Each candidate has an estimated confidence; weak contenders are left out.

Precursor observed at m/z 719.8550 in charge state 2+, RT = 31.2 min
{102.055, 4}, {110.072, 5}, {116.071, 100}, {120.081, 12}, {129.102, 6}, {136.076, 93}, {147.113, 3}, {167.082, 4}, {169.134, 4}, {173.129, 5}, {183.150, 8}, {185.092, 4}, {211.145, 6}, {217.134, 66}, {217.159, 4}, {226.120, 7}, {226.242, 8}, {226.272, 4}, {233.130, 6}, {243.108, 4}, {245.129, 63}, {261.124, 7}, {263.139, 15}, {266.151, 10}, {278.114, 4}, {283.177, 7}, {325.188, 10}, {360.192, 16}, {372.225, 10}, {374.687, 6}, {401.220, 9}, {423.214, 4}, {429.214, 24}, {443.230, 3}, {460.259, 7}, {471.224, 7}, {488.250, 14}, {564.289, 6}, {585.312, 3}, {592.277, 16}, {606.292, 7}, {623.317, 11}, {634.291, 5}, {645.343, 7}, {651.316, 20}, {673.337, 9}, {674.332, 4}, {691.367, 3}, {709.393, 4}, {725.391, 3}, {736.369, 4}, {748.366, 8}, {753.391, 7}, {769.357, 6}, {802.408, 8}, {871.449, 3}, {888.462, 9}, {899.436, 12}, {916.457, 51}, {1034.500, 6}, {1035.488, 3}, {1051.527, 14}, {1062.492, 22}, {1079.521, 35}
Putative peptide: YPLNYPPAYPFP
Match confidence: firm
Molecular formula: C74H95N13O17 | Explained intensity: 70% | Bonds covered: 8 of 11 | Neutral mass: 1437.695 Da | Residues the ladder does not order: Y1-P2, L3-N4, P7-A8
Fragment annotation:
116.071 → y1
120.081 → immonium F
136.076 → immonium Y
183.150 → PL-CO internal
211.145 → PL internal
233.130 → a2
245.129 → y2-H2O
261.124 → b2
263.139 → y2
266.151 → PPA internal
278.114 → NY internal
325.188 → PLN internal
360.192 → y3
429.214 → YPPA internal
460.259 → a4
471.224 → b4-NH3
488.250 → b4
623.317 → a5
634.291 → b5-NH3
651.316 → b5
673.337 → PPAYPF internal
748.366 → b6
888.462 → a8
899.436 → b8-NH3
916.457 → b8
1051.527 → a9
1062.492 → b9-NH3
1079.521 → b9

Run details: The protein sample was treated with trypsin for digestion. Source instrument: Orbitrap Exploris 480.